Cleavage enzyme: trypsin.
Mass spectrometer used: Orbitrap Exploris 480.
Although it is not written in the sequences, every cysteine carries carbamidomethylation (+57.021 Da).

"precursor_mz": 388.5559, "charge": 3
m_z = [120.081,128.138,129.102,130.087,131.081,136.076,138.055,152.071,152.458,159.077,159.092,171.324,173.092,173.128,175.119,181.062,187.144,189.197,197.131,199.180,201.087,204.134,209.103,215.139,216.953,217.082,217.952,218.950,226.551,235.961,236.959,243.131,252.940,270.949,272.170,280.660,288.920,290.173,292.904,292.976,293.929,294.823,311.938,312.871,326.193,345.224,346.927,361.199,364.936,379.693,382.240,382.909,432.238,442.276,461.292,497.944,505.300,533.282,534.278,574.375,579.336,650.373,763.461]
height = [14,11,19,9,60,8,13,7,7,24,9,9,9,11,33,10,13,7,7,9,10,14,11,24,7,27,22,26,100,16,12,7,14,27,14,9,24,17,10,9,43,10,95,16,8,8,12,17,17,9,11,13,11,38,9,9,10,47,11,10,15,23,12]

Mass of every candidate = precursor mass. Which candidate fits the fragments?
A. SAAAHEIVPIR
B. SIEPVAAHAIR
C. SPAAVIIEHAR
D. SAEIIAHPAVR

D, sequence SAEIIAHPAVR.

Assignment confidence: 99%
Annotated peaks: 131.081 -> a2, 442.276 -> y4, 175.119 -> y1, 159.077 -> b2, 650.373 -> y6, 290.173 -> y5²⁺, 579.336 -> y5, 763.461 -> y7, 345.224 -> y3